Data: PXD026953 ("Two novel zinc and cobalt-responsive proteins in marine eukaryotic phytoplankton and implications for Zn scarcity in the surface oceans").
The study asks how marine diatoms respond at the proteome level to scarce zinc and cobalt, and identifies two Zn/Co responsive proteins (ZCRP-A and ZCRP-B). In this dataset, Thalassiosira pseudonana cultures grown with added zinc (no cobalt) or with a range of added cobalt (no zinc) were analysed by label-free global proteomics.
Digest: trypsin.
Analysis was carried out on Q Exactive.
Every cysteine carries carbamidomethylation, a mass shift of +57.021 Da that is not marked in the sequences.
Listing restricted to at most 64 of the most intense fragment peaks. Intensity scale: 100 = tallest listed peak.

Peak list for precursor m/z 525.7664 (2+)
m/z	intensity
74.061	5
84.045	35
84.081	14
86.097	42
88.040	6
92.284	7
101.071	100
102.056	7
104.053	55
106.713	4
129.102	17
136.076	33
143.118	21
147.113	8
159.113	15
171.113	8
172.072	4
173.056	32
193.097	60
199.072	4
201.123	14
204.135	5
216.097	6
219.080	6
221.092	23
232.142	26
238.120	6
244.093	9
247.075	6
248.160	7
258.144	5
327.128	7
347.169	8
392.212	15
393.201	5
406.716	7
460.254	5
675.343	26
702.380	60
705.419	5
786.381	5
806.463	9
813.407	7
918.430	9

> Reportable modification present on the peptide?
No modifications to list.

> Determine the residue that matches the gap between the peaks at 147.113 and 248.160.
Observed difference: 101.047. Matching residue: threonine (T). Residue mass: 101.048.

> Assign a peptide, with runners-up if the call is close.
GYQPNVGSTK (almost certain, 99%)

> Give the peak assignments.
74.061 (imm(T)) | 84.045 (imm(Q-NH3)) | 84.081 (imm(K-NH3)) | 101.071 (imm(Q)) | 129.102 (y1-H2O) | 136.076 (imm(Y)) | 147.113 (y1) | 193.097 (a2) | 221.092 (b2) | 248.160 (y2) | 392.212 (y4) | 406.716 (y8-H2O^2) | 702.380 (y7) | 813.407 (y8-NH3)

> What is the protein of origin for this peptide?
Nodulation protein E (THAPSDRAFT_12152, B8CGL7, Thalassiosira pseudonana), residues 332 to 341 (shared; other genes: 1).

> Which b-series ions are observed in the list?
b2.